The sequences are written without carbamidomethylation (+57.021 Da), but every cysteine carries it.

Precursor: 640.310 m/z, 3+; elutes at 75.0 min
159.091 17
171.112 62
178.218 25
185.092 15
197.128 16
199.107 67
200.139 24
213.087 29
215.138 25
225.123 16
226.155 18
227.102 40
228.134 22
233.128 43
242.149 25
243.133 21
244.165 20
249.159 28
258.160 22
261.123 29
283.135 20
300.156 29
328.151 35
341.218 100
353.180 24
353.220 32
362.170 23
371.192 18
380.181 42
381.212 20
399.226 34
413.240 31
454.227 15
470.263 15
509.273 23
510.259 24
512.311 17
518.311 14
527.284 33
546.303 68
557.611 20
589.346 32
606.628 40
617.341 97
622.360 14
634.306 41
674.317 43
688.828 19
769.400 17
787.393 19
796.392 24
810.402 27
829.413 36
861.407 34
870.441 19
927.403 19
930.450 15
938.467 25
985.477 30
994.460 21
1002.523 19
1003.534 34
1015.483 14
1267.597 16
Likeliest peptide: TPELNLDQFHDKTPYT
Confidence: leaning, 65%
Also possible: n/a
Peak labels: 171.112 [a2]; 199.107 [b2]; 300.156 [a3]; 328.151 [b3]; 341.218 [internal LNL]; 362.170 [y3-H2O]; 380.181 [y3]; 454.227 [internal PELN]; 470.263 [internal ELNL]; 606.628 [y15(3+)]; 634.306 [prec-H2O(3+)]; 674.317 [y11-NH3(2+)]; 787.393 [y13-H2O(2+)]; 796.392 [y13(2+)]; 861.407 [y7]

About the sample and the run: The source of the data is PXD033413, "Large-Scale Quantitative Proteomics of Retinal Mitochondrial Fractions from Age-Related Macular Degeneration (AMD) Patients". Species: Homo sapiens. Recorded for this sample: material: retinal pigment epithelium, organelle-enriched fraction; clinical group: early AMD (Minnesota Grading System stage 2). The digest was prepared with trypsin. Measured on Orbitrap Fusion Lumos.